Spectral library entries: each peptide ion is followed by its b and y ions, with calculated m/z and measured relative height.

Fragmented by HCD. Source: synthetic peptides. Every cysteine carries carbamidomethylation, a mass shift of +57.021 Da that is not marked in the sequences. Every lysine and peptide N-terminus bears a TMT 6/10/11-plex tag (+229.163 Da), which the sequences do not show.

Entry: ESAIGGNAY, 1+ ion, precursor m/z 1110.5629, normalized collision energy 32
517.282 = 100% <b3>
630.366 = 55% <b4>
858.452 = 38% <b7>
446.245 = 37% <b2>
359.213 = 27% <b1>
687.387 = 25% <b5>
744.409 = 18% <b6>
929.489 = 16% <b8>
594.288 = 2% <y6>

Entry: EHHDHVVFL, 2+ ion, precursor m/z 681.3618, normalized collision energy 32
443.212 = 100% <b5^2>
492.746 = 83% <b6^2>
542.280 = 61% <b7^2>
748.358 = 18% <b4>
615.815 = 12% <b8^2>
496.272 = 6% <b2>
279.170 = 5% <y2>
633.331 = 5% <b3>
885.417 = 5% <b5>
359.213 = 4% <b1>
374.682 = 4% <b4^2>
614.366 = 3% <y5>
984.485 = 2% <b6>
1083.553 = 1% <b7>

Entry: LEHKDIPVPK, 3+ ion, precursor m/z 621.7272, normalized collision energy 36
541.324 = 100% <b5^2>
473.328 = 72% <y2>
597.866 = 32% <b6^2>
669.450 = 32% <y4>
696.442 = 15% <y8^2>
695.927 = 14% <b8^2>
376.276 = 10% <y1>
646.392 = 10% <b7^2>
782.534 = 10% <y5>
472.297 = 9% <b2>
1081.641 = 7% <b5>
343.254 = 6% <b1>
483.810 = 5% <b4^2>
760.964 = 5% <y9^2>
572.397 = 4% <y3>
609.356 = 4% <b3>
627.913 = 4% <y7^2>
897.561 = 3% <y6>
1194.725 = 3% <b6>
1390.846 = 3% <b8>
237.168 = 2% <y2^2>
1391.877 = 2% <y8>
966.614 = 1% <b4>
1291.777 = 1% <b7>

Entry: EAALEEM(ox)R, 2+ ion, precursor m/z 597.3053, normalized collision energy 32
872.456 = 100% <b6>
743.414 = 62% <b5>
322.154 = 43% <y2>
614.371 = 33% <b4>
175.119 = 29% <y1>
359.213 = 27% <b1>
501.287 = 25% <b3>
430.250 = 13% <b2>
451.197 = 13% <y3>
835.398 = 10% <y7>
1019.492 = 7% <b7>
764.361 = 5% <y6>
693.324 = 3% <y5>
580.240 = 2% <y4>

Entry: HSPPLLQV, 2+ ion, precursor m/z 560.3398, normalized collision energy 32
381.229 = 100% <b5^2>
761.451 = 81% <b5>
367.229 = 73% <b1>
874.535 = 66% <b6>
454.261 = 59% <b2>
437.771 = 42% <b6^2>
246.145 = 27% <y2>
501.800 = 24% <b7^2>
324.687 = 20% <b4^2>
666.419 = 8% <y6>
359.229 = 7% <y3>
551.314 = 6% <b3>
118.086 = 3% <y1>
1002.593 = 2% <b7>
648.367 = 1% <b4>

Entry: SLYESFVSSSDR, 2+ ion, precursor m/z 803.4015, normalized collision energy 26
175.119 = 100% <y1>
1431.684 = 44% <b11>
722.392 = 33% <b4>
317.202 = 31% <b1>
430.286 = 28% <b2>
884.411 = 28% <y8>
1176.517 = 26% <y10>
1055.561 = 24% <b7>
593.350 = 21% <b3>
1289.601 = 18% <y11>
956.493 = 17% <b6>
1013.453 = 13% <y9>
551.242 = 11% <y5>
1142.593 = 11% <b8>
797.379 = 9% <y7>
650.310 = 8% <y6>

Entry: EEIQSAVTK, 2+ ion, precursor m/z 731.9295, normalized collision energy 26
477.323 = 100% <y2>
488.255 = 93% <b2>
734.461 = 82% <y5>
601.339 = 81% <b3>
729.398 = 79% <b4>
862.520 = 75% <y6>
376.276 = 64% <y1>
986.536 = 63% <b7>
975.604 = 52% <y7>
359.213 = 49% <b1>
576.392 = 49% <y3>
1104.646 = 43% <y8>
887.467 = 40% <b6>
816.430 = 39% <b5>
1087.583 = 33% <b8>
647.429 = 32% <y4>

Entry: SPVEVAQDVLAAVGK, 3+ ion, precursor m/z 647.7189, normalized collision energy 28
433.297 = 100% <y2>
532.366 = 41% <y3>
603.403 = 41% <y4>
674.440 = 30% <y5>
376.276 = 25% <y1>
741.434 = 21% <b5>
787.524 = 14% <y6>
812.472 = 14% <b6>
1055.557 = 13% <b8>
642.366 = 10% <b4>
1154.625 = 9% <b9>
513.323 = 5% <b3>
940.530 = 3% <b7>
394.266 = 2% <y6^2>

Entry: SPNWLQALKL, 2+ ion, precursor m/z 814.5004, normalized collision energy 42
317.202 = 100% <b1>
489.360 = 56% <y2>
528.298 = 51% <b3>
714.377 = 43% <b4>
673.481 = 42% <y4>
801.540 = 33% <y5>
602.444 = 31% <y3>
827.461 = 28% <b5>
955.520 = 28% <b6>
914.624 = 20% <y6>
1026.557 = 18% <b7>
1311.799 = 11% <y9>
1100.703 = 8% <y7>
1139.641 = 7% <b8>
748.953 = 4% <b9^2>
1214.746 = 2% <y8>

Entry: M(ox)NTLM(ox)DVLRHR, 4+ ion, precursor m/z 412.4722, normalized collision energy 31
471.751 = 100% <y7^2>
340.719 = 64% <y5^2>
175.119 = 48% <y1>
398.233 = 46% <y6^2>
528.293 = 46% <y8^2>
491.249 = 36% <b2>
592.296 = 30% <b3>
377.206 = 26% <b1>
312.178 = 12% <y2>
291.185 = 7% <y4^2>
705.380 = 4% <b4>
234.643 = 3% <y3^2>
468.279 = 3% <y3>
578.816 = 3% <y9^2>
680.431 = 3% <y5>
352.531 = 1% <y8^3>
581.363 = 1% <y4>

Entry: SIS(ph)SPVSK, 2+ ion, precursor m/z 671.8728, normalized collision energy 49
317.202 = 100% <b1>
463.308 = 46% <y2>
376.276 = 32% <y1>
659.429 = 24% <y4>
430.286 = 23% <b2>
562.376 = 6% <y3>
746.461 = 4% <y5>

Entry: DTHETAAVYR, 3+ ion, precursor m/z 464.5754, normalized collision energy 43
446.245 = 100% <b2>
345.197 = 95% <b1>
175.119 = 75% <y1>
292.156 = 31% <b3^2>
680.373 = 30% <y6>
508.288 = 28% <y4>
579.325 = 28% <y5>
583.304 = 24% <b3>
356.677 = 18% <b4^2>
338.182 = 17% <y2>
437.251 = 15% <y3>
809.415 = 14% <y7>
407.201 = 10% <b5^2>

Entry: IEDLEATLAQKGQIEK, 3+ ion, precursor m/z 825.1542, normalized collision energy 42
587.324 = 100% <b3>
376.276 = 64% <y1>
343.254 = 48% <b1>
829.450 = 37% <b5>
472.297 = 29% <b2>
505.318 = 28% <y2>
803.482 = 27% <y5>
700.408 = 22% <b4>
900.488 = 19% <b6>
1001.535 = 16% <b7>
618.402 = 15% <y3>
580.874 = 7% <y6^2>
680.422 = 7% <y8^2>
1114.619 = 7% <b8>
928.530 = 6% <b13^2>
1160.740 = 6% <y6>
1185.656 = 6% <b9>
746.461 = 5% <y4>
644.903 = 4% <y7^2>
736.964 = 3% <y9^2>
787.488 = 3% <y10^2>
823.006 = 3% <y11^2>
835.990 = 3% <b11^2>
864.501 = 3% <b12^2>
944.069 = 2% <y13^2>
1313.715 = 2% <b10>
1359.836 = 2% <y8>
887.527 = 1% <y12^2>
985.072 = 1% <b14^2>
1066.104 = 1% <y15^2>